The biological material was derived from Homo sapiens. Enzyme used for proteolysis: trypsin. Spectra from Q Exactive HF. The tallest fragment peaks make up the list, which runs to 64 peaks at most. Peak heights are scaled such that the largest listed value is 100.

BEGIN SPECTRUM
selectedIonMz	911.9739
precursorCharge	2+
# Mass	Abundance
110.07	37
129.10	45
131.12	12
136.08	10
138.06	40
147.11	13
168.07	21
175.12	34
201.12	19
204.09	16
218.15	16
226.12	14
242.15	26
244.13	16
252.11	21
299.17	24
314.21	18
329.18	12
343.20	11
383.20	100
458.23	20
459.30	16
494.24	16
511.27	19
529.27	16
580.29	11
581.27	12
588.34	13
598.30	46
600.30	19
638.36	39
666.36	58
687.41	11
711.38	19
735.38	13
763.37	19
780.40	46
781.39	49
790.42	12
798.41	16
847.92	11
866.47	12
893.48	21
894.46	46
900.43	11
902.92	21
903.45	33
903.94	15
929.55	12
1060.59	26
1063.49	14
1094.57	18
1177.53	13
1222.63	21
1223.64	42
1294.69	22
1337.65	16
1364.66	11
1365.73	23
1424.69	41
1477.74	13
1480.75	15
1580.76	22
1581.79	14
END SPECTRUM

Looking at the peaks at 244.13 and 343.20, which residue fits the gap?
The interval measures 99.07 and matches valine (V), residue mass 99.07.

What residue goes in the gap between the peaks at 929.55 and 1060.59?
gap=131.04; residue=methionine (M); residue mass=131.04

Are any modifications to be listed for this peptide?
No, none to report.

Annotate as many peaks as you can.
y1 (147.11); y2 (218.15); y4 (459.30); y5 (588.34); y6 (687.41); y8 (929.55); y9 (1060.59); y10 (1223.64); y11 (1294.69); y12 (1365.73); y13 (1480.75); y14++ (790.42); y15++ (847.92); b2 (244.13); b3 (343.20); b4 (458.23); b6 (600.30); b7 (763.37); b12 (1364.66); b13 (1477.74); y1-H2O (129.10); y2-NH3 (201.12); y3-NH3 (329.18); b2-H2O (226.12); prec-NH3++ (903.45); Imm-Y (136.08)

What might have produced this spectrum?
* KDVDAAYMNKVELQAK - 98%

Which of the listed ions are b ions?
b2, b3, b4, b6, b7, b12 and b13.

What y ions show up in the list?
y1, y2, y4, y5, y6, y8, y9, y10, y11, y12, y13, y14 and y15.